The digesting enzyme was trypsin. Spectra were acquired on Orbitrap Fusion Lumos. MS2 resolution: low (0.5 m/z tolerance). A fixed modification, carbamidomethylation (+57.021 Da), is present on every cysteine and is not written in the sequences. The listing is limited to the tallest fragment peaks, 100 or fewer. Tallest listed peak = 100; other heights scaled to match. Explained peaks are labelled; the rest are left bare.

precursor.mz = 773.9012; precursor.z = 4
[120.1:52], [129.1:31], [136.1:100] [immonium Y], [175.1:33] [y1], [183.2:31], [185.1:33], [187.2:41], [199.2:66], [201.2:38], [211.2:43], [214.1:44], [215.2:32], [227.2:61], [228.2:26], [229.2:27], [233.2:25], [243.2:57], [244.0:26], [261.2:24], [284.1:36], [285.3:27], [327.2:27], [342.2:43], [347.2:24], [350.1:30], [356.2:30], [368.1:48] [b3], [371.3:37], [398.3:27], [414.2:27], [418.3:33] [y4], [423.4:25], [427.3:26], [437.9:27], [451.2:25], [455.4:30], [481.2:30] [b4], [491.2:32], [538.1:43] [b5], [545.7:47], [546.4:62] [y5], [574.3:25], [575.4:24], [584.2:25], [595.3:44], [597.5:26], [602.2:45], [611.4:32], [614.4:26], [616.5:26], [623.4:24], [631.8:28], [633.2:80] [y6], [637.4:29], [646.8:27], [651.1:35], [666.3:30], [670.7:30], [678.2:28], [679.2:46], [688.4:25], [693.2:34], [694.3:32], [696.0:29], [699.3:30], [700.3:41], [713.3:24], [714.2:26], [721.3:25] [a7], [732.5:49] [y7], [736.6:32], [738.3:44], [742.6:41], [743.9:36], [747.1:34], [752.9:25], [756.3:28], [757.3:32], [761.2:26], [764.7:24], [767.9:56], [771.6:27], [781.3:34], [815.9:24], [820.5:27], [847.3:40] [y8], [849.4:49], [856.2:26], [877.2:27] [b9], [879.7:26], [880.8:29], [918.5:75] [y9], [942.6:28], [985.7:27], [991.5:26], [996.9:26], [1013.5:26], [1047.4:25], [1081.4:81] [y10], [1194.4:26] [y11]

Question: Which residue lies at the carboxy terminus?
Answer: Arginine, symbol R.

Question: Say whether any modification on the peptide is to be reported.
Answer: Yes. Modification(s): oxidation on M3.

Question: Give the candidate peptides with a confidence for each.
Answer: GYM[Oxidation]IGPNGAVNLQIIVNQLYADVSQGSVR
Assignment confidence: 99%

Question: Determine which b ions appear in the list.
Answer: b3, b4, b5 and b9.